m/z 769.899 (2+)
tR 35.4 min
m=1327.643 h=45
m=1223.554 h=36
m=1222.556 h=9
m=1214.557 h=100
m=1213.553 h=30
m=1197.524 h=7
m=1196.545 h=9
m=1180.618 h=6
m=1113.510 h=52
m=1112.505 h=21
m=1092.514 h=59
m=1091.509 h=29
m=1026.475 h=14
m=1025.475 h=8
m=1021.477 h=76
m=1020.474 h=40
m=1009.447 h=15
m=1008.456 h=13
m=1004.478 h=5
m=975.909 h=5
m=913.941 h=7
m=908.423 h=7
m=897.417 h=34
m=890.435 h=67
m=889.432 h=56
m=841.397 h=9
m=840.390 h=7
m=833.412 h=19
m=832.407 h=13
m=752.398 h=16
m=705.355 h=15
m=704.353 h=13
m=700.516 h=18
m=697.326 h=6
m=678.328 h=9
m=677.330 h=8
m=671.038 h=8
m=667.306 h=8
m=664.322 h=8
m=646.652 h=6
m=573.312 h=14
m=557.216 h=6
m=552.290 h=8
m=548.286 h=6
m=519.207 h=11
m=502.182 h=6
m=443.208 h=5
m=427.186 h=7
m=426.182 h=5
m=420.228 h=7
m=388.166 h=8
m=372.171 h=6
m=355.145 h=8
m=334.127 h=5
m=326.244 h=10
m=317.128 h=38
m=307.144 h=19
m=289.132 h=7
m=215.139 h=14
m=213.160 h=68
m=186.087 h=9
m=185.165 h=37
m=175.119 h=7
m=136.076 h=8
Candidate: VLITSQGYEQIC(cam)K
Conf.: 99%
Close rivals: none
Formula: C67H111N17O22S
Calculated mass: 1537.7810 Da
Matched intensity: 23%
Cleavages seen: 10 of 12
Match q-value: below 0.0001
Protein match: Mediator of RNA polymerase II transcription subunit 17 (MED17, Q9NVC6)
Residues: 477-489
Protein's organism: Homo sapiens
Neutral mass: 1537.783 Da
Order not shown by the fragments: V1-L2, C12-K13
Fragment matches: b2 213.160 | a2 185.165 | y7 897.417 | y10 1213.553 | y9 1112.505 | y2 307.144 | y8-NH3 1008.456 | b3 326.244 | y8 1025.475 | y5 677.330 | Imm-Y 136.076 | y6 840.390 | y2-H2O 289.132 | y3 420.228 | y4 548.286
Probable second peptide in the scan: MGQMAMGGAMGINNR (2+, m/z 769.84): y1 175.119 | b3 317.128 | b5 519.207 | y5 573.312 | y6 704.353 | y8 832.407 | y9 889.432 | y10 1020.474 | y11 1091.509 | y12 1222.556

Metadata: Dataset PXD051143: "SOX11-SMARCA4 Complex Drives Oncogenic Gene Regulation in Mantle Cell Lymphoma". Biological source: Homo sapiens. The sample: strain: JVM2; material: nuclear protein extract; genotype: BioID2 only (control); treatment: doxycycline 0.1 ug/mL and biotin 50 uM; time: 24 h; extract: streptavidin pull-down of biotinylated proteins. The sample was digested using trypsin. Recorded with HCD fragmentation (instrument: Orbitrap Fusion Lumos).